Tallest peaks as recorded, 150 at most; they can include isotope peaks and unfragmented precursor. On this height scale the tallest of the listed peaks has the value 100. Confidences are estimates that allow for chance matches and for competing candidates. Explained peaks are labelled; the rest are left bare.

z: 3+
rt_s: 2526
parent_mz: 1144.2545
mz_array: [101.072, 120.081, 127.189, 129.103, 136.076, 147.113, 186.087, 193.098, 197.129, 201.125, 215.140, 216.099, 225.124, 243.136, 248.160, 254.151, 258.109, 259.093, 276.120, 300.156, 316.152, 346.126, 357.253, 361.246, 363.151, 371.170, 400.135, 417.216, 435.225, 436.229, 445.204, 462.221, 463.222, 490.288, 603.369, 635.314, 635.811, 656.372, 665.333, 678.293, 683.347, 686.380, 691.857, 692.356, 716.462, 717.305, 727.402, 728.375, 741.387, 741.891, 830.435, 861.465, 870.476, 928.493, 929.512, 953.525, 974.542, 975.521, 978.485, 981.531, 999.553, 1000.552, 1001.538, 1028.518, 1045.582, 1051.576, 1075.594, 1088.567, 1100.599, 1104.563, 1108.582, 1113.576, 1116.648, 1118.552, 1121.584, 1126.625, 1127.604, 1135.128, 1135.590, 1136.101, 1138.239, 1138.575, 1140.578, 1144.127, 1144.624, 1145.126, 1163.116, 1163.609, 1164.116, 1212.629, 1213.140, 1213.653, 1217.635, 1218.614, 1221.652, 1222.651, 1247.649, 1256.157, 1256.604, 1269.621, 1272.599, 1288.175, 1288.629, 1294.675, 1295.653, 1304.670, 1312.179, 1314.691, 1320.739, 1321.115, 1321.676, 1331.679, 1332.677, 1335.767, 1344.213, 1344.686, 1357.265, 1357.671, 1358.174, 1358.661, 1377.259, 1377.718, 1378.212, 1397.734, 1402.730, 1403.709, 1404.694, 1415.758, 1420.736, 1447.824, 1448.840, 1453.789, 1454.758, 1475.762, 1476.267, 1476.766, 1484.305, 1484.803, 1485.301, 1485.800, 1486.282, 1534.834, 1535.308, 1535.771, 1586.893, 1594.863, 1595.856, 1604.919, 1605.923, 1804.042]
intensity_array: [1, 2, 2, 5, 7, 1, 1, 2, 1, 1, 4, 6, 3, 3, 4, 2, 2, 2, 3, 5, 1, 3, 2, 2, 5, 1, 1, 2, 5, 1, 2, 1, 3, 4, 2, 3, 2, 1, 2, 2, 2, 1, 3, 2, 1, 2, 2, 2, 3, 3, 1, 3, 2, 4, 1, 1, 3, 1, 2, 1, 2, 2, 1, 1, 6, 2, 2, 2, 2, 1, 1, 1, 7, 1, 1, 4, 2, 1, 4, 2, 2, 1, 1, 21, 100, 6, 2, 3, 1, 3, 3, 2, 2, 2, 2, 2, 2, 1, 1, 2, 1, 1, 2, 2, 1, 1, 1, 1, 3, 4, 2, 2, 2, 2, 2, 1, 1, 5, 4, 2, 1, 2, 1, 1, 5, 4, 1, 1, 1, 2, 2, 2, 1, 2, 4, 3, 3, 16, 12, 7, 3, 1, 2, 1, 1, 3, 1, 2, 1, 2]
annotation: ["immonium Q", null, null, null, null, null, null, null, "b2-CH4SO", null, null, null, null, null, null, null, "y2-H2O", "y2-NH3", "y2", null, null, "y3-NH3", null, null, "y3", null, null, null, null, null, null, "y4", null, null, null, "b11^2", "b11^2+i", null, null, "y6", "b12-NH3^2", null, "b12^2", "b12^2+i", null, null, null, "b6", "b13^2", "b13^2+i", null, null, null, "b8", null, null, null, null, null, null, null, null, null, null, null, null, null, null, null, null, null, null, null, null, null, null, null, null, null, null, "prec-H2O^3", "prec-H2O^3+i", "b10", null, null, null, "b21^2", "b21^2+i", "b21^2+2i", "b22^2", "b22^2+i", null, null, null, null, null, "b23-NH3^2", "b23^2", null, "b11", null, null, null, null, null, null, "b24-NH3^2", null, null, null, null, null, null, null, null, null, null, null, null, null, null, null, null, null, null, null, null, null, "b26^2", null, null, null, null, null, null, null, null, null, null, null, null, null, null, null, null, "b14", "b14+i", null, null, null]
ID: IM[+15.9949]RPDVSLPDEIVISSGEIKEVSEISEVSQE
Est. probability: 0.90
Chemical formula: C146H244N36O56S
Calculated mass: 3429.7073 Da
Mass error: +10.0 ppm
Matched intensity: 15%
Cleavages seen: 15 of 30
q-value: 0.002
Observed mass: 3429.742 Da
Residues the ladder does not order: I1-V6, S7-L8, P9-D10, S15-E21, E24-I25, Q30-E31
Another precursor seems to contribute: ELGYPAIVRPAFTLGGTGGGIANNEEELIEITK (3+), giving 147.113 is y1; 243.136 is b2; 248.160 is y2; 300.156 is b3; 361.246 is y3; 463.222 is b4; 490.288 is y4; 603.369 is y5; 974.542 is y8; 1217.635 is y10; 1331.679 is y11

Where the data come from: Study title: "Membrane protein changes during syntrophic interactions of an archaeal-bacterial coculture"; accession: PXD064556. Species in the dataset: Nitratidesulfovibrio vulgaris str. Hildenborough and Methanococcus maripaludis S2. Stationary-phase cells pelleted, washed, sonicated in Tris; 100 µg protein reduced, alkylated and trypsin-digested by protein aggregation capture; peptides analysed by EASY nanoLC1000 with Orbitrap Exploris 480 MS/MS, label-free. Sample details: treatment: monoculture; material: whole cells; medium: CCMA medium, anaerobic, 37 °C; time: stationary phase. The digestion used trypsin. Instrument: Orbitrap Exploris 480, HCD.